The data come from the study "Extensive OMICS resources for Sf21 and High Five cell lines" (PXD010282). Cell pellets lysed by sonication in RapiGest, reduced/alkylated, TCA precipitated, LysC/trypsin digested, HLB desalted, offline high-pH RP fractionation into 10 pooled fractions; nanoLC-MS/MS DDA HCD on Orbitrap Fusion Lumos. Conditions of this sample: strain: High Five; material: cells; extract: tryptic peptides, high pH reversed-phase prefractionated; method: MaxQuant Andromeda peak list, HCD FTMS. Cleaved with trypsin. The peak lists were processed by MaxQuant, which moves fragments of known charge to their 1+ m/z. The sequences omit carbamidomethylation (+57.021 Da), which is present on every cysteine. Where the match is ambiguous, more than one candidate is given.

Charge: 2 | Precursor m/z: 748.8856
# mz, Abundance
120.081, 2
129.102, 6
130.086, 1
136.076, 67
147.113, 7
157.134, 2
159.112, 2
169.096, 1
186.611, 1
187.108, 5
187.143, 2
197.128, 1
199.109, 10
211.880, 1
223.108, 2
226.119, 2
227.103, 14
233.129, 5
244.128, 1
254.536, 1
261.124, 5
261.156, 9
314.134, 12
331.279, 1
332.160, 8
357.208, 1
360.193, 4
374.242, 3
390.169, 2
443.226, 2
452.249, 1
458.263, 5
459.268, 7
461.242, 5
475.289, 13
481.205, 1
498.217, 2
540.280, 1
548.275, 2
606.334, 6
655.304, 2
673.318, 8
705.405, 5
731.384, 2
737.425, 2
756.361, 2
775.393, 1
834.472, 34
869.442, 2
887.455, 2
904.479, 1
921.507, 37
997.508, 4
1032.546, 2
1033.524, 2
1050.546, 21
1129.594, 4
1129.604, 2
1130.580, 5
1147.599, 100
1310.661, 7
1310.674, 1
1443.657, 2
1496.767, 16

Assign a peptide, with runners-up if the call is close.
VSYPESPYVTLNK - 0.99

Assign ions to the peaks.
147.113	y1+ +K
261.156	y2+ +N
374.242	y3+ +L
475.289	y4+ +T
737.425	y6+ +YV
834.472	y7+ +P
921.507	y8+ +S
1050.546	y9+ +E
1147.599	y10+ +P
1310.661	y11+ +Y
187.108	b2+ +VS
129.102	y1-H2O+
130.086	y1-NH3+
244.128	y2-NH3+
357.208	y3-NH3+
458.263	y4-NH3+
904.479	y8-NH3+
452.249	y8-H2O++
1032.546	y9-H2O+
1033.524	y9-NH3+
1129.594	y10-H2O+
1130.580	y10-NH3+
169.096	b2-H2O+
332.160	b3-H2O+
159.112	a2+
1496.767	prec+
199.109	int PE-CO
227.103	int PE
233.129	int YP-CO
261.124	int YP
314.134	int PES
360.193	int PYV
390.169	int YPE
461.242	int PYVT
673.318	int PESPYV
136.076	imm. Y

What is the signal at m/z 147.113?
It is y1+ at m/z 147.113: the last residue (K), charge 1+.

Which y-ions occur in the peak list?
y1, y2, y3, y4, y6, y7, y8, y9, y10 and y11.